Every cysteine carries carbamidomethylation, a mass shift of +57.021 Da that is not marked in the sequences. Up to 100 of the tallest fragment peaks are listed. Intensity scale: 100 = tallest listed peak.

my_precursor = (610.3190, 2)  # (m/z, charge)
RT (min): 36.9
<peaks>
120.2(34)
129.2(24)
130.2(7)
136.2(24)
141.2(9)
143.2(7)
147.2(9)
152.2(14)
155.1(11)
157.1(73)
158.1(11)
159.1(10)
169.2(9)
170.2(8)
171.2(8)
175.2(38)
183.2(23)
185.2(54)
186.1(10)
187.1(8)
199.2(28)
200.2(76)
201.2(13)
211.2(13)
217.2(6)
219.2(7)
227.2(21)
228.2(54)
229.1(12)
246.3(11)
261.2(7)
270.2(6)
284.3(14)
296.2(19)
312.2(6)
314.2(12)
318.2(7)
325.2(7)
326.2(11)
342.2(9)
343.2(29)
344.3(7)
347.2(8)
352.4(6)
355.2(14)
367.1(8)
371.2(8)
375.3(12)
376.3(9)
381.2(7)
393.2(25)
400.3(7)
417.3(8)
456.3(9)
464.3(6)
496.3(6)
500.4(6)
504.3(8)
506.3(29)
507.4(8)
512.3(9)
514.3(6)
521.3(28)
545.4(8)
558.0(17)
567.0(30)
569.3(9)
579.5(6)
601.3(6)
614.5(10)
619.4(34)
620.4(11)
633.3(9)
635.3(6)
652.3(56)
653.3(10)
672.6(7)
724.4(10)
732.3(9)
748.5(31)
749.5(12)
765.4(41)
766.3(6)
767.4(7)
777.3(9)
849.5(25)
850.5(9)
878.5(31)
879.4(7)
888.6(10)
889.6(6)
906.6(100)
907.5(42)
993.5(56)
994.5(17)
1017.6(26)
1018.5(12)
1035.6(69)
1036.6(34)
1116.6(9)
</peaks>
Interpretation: SPEGTELLFAR [confident, 99%]
Formula: C54H86N14O18; Calculated mass: 1218.6245 Da; Precursor error: -0.8 ppm; Matched intensity: 46%; Bond coverage: 10 of 10; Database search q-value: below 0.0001; Precursor neutral mass: 1218.623 Da; Stretches of unproven order: none
Ion assignments:
immonium F: 120.2
a2 or y1-H2O: 157.1
y1: 175.2
b2: 185.2
y2-H2O: 228.2
y2: 246.3
b3-H2O: 296.2
b3: 314.2
a4: 343.2
b4: 371.2
y3-H2O: 375.3
y3: 393.2
y4: 506.3
y4 isotope: 507.4
y10++: 567.0
y5: 619.4
y5 isotope: 620.4
y6: 748.5
y6 isotope: 749.5
y7: 849.5
y7 isotope: 850.5
y8: 906.6
y8 isotope: 907.5
y9-H2O or a10: 1017.6
y9: 1035.6
y9 isotope: 1036.6

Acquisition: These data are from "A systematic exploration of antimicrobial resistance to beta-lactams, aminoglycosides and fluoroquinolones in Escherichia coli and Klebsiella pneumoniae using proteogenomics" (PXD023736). The sample comes from Escherichia coli. The proteins underwent trypsin digestion. The spectra come from Orbitrap Fusion Lumos, and fragmentation was by HCD. Fragment m/z values are accurate only to about 0.5.